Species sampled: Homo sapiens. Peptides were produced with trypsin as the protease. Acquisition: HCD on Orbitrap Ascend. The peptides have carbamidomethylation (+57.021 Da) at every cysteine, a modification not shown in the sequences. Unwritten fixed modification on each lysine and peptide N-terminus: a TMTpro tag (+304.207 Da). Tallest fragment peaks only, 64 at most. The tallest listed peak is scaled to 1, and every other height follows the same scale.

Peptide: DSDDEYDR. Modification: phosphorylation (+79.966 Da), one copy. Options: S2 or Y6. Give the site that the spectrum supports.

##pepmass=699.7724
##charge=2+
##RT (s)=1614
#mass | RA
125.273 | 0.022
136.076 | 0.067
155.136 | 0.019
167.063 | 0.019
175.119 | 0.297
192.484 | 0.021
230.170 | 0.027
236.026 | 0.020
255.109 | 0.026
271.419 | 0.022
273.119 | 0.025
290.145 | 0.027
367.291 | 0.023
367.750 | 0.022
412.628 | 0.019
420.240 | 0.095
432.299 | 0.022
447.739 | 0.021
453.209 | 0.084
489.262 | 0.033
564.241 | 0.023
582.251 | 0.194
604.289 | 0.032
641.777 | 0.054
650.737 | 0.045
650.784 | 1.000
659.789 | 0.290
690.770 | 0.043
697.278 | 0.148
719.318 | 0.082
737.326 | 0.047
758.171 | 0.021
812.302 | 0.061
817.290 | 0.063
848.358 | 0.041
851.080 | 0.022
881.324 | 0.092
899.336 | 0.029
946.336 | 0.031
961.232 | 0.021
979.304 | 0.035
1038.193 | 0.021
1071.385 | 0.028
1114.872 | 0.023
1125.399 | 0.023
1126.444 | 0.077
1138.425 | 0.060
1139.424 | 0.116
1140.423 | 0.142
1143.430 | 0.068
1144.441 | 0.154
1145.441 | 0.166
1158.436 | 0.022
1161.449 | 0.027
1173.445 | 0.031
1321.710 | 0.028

The ions y(3) at 453.209, y(4) at 582.251 and y(5) at 697.278 fit S2 and not Y6. With the modification at S2, the peptide reads DS(+79.97)DDEYDR.

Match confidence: 99%
Peak annotations:
175.119 y(1)
290.145 y(2)
453.209 y(3)
582.251 y(4)
697.278 y(5)
812.302 y(6)
979.304 y(7)
420.240 b(1)
817.290 b(4)
946.336 b(5)
273.119 y(2)-NH3
564.241 y(4)-H2O
881.324 y(7)-H3PO4
489.262 b(2)-H3PO4
604.289 b(3)-H3PO4
719.318 b(4)-H3PO4
848.358 b(5)-H3PO4
1126.444 b(7)-H3PO4
650.784 precursor-H3PO4²⁺
690.770 precursor-H2O²⁺
136.076 imm. Y